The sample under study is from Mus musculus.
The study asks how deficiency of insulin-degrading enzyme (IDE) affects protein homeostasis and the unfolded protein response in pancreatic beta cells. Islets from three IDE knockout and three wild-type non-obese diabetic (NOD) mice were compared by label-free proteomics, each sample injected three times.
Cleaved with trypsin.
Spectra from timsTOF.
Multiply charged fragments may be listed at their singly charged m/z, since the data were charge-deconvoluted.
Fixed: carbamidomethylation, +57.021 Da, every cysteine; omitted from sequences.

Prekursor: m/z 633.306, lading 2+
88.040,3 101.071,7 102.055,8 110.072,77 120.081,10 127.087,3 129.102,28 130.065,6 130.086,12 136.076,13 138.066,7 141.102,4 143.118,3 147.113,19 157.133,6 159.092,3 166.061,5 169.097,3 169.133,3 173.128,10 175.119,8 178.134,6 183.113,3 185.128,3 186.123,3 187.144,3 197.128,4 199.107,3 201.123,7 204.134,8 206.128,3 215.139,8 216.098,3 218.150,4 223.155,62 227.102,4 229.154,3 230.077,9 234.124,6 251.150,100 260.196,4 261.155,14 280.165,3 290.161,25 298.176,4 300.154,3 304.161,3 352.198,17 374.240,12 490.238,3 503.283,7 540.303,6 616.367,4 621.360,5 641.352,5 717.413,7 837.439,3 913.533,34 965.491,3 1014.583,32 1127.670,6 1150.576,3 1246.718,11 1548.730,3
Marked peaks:
* 147.113 = y1 +K
* 260.196 = y2 +I
* 837.439 = y7
* 965.491 = y9 +GA
* 1150.576 = y11 +NA
* 230.077 = b2 +DN
* 129.102 = y1-H2O
* 130.086 = y1-NH3
* 88.040 = a1
* 102.055 = imm E
* 120.081 = imm F
Match: DNAGAATEEFIK, good
Modifications: none
Elemental formula: C54H84N14O21
Calculated mass: 1264.5935 Da
Bond coverage: 6 of 11
Protein match: Fructose-bisphosphate aldolase C (Aldoc, P05063)
Residues the ladder does not order: G4-A5, A6-F10